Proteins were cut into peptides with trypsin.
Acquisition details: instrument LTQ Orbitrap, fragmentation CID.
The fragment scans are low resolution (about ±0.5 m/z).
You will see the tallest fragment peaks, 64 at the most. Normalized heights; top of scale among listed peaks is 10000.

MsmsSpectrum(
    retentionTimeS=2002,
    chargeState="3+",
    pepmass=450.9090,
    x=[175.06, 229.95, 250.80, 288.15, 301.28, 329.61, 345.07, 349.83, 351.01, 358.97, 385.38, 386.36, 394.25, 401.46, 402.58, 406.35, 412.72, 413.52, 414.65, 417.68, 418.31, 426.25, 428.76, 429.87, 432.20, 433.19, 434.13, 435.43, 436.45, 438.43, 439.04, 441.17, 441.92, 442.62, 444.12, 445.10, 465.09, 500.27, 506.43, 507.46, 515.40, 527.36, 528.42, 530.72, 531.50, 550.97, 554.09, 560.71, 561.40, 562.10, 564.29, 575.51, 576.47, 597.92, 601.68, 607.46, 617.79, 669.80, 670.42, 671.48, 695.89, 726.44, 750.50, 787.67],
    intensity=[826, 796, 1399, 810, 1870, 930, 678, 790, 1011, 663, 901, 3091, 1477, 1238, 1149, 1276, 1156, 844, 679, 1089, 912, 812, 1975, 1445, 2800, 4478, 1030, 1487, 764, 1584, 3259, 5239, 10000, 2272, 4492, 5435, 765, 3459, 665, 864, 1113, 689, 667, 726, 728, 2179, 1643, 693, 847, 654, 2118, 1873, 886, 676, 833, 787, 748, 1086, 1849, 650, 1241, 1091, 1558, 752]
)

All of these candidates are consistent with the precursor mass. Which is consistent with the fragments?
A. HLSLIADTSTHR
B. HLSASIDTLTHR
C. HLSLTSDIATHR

A
The b and y ions that match come to 15 for A, 6 for B and 7 for C.

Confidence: almost certain
Assigned peaks: [(175.06, "y1"), (301.28, "y5++ or y8+++"), (349.83, "y6-H2O++"), (358.97, "y6++"), (394.25, "y7++"), (426.25, "b8++"), (433.19, "b4-H2O"), (434.13, "b4-H2O isotope"), (445.10, "precursor-H2O+++"), (500.27, "y4"), (507.46, "y9++"), (550.97, "y10++"), (564.29, "b5"), (607.46, "y11++"), (750.50, "b7")]